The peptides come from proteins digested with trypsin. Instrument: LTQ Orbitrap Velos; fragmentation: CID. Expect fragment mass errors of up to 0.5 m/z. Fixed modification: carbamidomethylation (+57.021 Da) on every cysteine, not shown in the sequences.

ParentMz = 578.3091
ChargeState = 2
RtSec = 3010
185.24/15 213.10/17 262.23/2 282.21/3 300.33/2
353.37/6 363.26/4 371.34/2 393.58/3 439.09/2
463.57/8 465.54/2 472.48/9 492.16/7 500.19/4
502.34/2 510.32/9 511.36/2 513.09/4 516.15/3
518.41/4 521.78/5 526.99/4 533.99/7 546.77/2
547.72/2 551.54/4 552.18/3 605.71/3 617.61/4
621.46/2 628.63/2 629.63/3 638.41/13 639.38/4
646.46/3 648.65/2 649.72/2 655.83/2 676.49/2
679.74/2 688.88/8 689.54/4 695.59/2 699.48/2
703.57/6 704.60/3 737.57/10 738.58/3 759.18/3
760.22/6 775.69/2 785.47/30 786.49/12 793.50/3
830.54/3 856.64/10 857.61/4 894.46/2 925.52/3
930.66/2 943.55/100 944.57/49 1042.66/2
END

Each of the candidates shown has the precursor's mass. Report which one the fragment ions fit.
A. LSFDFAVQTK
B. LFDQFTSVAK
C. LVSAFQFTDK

Candidate C: LVSAFQFTDK. Per candidate, the matched b and y ions number 4 for A, 2 for B and 18 for C.

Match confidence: very strong
Ion assignments:
- a2, 185.24
- b2, 213.10
- y2, 262.23
- b3-H2O, 282.21
- b3, 300.33
- b4-H2O, 353.37
- y3, 363.26
- b4, 371.34
- y8^2, 472.48
- y4, 510.32
- y4+i, 511.36
- b5, 518.41
- y5, 638.41
- y5+i, 639.38
- b6, 646.46
- y6, 785.47
- y6+i, 786.49
- b7, 793.50
- y7, 856.64
- y7+i, 857.61
- b8, 894.46
- y8-H2O, 925.52
- y8, 943.55
- y8+i, 944.57
- y9, 1042.66